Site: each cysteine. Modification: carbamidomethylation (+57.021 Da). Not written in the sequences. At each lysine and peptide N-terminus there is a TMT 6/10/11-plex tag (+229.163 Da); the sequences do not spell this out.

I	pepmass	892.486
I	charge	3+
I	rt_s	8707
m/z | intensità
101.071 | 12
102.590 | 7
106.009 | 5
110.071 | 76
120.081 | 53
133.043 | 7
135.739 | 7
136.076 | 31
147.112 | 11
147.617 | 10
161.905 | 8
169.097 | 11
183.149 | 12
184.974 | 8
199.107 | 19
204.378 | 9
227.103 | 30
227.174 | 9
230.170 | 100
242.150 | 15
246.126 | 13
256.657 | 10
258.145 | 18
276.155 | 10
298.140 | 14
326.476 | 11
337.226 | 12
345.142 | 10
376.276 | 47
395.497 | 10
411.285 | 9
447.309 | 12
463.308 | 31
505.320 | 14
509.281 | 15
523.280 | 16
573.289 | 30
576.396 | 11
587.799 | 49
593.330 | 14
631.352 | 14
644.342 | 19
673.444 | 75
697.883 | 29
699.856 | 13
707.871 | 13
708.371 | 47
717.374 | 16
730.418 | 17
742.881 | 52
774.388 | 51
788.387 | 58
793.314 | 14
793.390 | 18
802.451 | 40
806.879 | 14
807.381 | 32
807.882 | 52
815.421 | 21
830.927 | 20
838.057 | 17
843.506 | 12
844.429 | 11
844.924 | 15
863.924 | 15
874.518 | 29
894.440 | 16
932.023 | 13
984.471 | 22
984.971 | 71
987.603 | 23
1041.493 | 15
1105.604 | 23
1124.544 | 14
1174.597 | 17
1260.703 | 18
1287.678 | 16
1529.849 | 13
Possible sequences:
1. RESDLSQEIQCIISNPLSK, probability 0.99
Share of listed intensity explained: 35%
Protein match: Ig-like domain-containing protein (IGSF3, A0ABI8A3X5)
Species: Felis catus
Precursor neutral mass: 2674.436 Da
Fragment assignments: 230.17 [intact tag], 673.44 [y4], 788.39 [b11++], 587.80 [b8++], 376.28 [y1], 708.37 [b10++], 463.31 [y2], 874.52 [y6], 987.60 [y7], 644.34 [b9++], 1174.60 [b8], 717.37 [b4], 1287.68 [b9], 523.28 [b7++], 844.92 [b12++], 699.86 [b10-NH3++], 101.07 [Q immonium], 337.23 [y4++], 576.40 [y3], 345.14 [int SQE], 133.04 [C(cam) immonium]

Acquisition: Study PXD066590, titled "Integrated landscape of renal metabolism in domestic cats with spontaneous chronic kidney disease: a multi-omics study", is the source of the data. Derived from Felis catus. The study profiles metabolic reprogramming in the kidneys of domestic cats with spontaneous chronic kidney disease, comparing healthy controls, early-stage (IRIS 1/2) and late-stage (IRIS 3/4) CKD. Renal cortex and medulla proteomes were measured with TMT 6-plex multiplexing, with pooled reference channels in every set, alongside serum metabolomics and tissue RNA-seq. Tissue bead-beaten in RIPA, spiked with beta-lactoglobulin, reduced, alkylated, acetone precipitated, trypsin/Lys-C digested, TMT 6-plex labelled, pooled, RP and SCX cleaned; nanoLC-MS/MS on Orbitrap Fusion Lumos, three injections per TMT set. Recorded for this sample: material: kidney medulla. Proteolysis: trypsin. Source instrument: Orbitrap Fusion Lumos.